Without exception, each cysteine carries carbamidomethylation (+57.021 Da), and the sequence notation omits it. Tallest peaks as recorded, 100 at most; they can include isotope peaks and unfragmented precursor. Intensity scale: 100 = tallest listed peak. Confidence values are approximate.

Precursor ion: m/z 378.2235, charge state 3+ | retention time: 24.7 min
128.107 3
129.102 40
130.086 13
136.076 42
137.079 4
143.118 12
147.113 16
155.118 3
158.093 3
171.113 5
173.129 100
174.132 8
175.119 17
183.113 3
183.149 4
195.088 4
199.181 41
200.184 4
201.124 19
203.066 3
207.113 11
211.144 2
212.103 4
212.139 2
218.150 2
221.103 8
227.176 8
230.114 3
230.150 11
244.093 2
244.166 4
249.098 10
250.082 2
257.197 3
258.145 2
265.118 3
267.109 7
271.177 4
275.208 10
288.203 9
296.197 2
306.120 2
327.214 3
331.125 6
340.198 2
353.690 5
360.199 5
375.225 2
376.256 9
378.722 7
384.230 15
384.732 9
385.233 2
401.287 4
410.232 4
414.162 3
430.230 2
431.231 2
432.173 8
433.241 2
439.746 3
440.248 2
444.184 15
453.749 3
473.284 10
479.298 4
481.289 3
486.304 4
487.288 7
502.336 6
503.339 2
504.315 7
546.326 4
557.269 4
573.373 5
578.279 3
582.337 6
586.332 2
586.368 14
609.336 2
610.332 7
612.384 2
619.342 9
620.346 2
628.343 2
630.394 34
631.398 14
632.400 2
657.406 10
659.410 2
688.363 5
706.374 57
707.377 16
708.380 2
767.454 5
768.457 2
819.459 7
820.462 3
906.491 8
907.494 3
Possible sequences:
1. LLSLSDQTKK, probability 99%
Mods: none | Chemical formula: C49H89N13O17 | Calculated mass: 1131.6499 Da | Precursor mass error: -1.1 ppm | Matched intensity: 36% | Bond coverage: 8 of 9 | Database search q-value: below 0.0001 | Taxon: Sulfurospirillum multivorans | Residues whose order the peaks leave open: none
Ions assigned: 129.10 = y1-H2O, 130.09 = y1-NH3, 147.11 = y1, 199.18 = a2, 200.18 = a2 13C, 227.18 = b2, 257.20 = y2-H2O, 275.21 = y2, 296.20 = b3-H2O, 331.13 = internal SDQ, 353.69 = y6^2+, 376.26 = y3, 410.23 = y7^2+, 432.17 = internal SDQT, 453.75 = y8^2+, 486.30 = y4-H2O, 487.29 = y4-NH3, 504.32 = y4, 619.34 = y5, 620.35 = y5 13C, 688.36 = y6-H2O, 706.37 = y6, 707.38 = y6 13C, 708.38 = y6 13C2, 819.46 = y7, 820.46 = y7 13C, 906.49 = y8, 907.49 = y8 13C

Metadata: Species in the dataset: Sulfurospirillum multivorans and Sulfurospirillum cavolei NBRC 109482. Proteomics of Sulfurospirillum multivorans and Sulfurospirillum cavolei to study fermentative hydrogen production. Cells were grown on pyruvate alone (fermentation) or pyruvate with fumarate as electron acceptor (respiration), and their proteomes were compared to identify the hydrogenase and enzymes involved in fermentation. Sample details: material: cells; extract: crude extract, short SDS gel cleanup. Peptides were generated by digestion with trypsin. Recorded with HCD fragmentation (instrument: Orbitrap Fusion).